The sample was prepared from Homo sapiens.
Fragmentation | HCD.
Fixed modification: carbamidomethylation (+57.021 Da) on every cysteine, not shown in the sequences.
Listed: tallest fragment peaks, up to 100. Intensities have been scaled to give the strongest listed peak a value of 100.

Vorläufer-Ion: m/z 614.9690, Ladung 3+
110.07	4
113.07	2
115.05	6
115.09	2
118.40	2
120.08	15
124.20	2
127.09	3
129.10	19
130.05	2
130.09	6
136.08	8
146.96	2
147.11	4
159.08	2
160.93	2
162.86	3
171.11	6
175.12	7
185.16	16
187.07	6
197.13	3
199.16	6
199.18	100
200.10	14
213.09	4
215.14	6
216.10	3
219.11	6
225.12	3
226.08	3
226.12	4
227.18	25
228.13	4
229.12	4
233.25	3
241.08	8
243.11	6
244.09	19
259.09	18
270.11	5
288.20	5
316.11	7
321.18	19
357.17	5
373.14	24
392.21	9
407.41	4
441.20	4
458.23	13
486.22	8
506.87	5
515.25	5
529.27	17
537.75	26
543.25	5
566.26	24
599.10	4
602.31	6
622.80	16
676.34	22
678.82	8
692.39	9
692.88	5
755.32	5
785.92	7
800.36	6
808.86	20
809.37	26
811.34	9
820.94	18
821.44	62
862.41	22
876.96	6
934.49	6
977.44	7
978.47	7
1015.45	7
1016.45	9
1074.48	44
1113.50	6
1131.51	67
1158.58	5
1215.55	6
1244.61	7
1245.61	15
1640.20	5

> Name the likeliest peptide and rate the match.
LLGGEELGPDGEFHASSK [99%]

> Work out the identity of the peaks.
147.11 -> y1 +K, 321.18 -> y3 +SS, 392.21 -> y4 +A, 529.27 -> y5 +H, 676.34 -> y6 +F, 862.41 -> y8 +GE, 977.44 -> y9 +D, 1074.48 -> y10 +P, 537.75 -> y10²⁺, 1131.51 -> y11 +G, 566.26 -> y11²⁺, 622.80 -> y12²⁺ +L, 808.86 -> y16²⁺, 227.18 -> b2 +LL, 129.10 -> y1-H2O, 130.09 -> y1-NH3, 1113.50 -> y11-H2O, 800.36 -> y16-NH3²⁺, 199.18 -> a2, 115.05 -> int. GG, 159.08 -> int. AS, 171.11 -> int. LG, 187.07 -> int. GE, 213.09 -> int. PD, 226.08 -> int. GGE-H2O, 228.13 -> int. LGG, 241.08 -> int. EE-H2O, 244.09 -> int. GGE, 259.09 -> int. EE, 270.11 -> int. GPD, 316.11 -> int. GEE, 357.17 -> int. LGGE, 373.14 -> int. GGEE, 110.07 -> immonium H, 120.08 -> immonium F, 809.37 -> y16²⁺ isotope

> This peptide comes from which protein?
Kelch-like protein 15 (KLHL15, Q96M94), residues 331 to 348.